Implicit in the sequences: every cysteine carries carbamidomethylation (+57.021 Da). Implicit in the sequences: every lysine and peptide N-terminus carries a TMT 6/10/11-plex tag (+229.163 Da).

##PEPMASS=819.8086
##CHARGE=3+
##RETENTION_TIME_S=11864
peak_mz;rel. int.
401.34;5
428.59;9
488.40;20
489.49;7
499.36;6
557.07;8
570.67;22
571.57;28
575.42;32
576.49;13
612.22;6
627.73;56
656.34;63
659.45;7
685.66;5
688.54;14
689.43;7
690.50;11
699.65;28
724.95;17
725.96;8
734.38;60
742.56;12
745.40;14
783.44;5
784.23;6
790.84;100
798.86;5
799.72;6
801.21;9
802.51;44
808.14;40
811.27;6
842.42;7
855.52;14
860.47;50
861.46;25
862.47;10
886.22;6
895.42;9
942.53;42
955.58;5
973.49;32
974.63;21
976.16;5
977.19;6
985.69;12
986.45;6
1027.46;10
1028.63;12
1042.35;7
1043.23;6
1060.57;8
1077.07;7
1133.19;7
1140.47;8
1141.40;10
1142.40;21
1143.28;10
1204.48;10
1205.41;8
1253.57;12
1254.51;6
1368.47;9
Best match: VQITAIGDILGSSIN(+0.98)GLSSLIR
ID confidence: 98%
Alternative assignments: nothing close
PTMs: deamidation on N15
Elemental formula: C105[13C]4H190N27[15N]O35
Calculated monoisotopic mass: 2456.4053 Da
Precursor mass error: -0.5 ppm
Backbone bonds with an ion: 14 of 21
Measured neutral mass: 2456.404 Da
Residues the ladder does not order: V1-A5, G7-D8, L10-G11
Peaks accounted for: 401.34 y3, 488.40 y4, 489.49 y4 M+1, 575.42 y5, 576.49 y5 M+1, 656.34 b11++, 659.45 y13++, 688.54 y6, 689.43 y6 M+1, 690.50 b12-H2O++, 699.65 b12++, 742.56 b5, 745.40 y7, 790.84 b14-H2O++, 799.72 b14++, 842.42 y8-H2O, 855.52 b6, 860.47 y8, 861.46 y8 M+1, 942.53 b17++, 955.58 y9-H2O, 973.49 y9, 974.63 y9 M+1, 985.69 b18++, 1027.46 b8, 1060.57 y10, 1133.19 b21-H2O++, 1142.40 b21++

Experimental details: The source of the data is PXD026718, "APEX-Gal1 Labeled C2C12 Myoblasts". The sample was prepared from Mus musculus. Peptides were generated by digestion with trypsin. Instrument: Orbitrap Fusion (fragmentation by CID). Fragment m/z values are accurate only to about 0.5.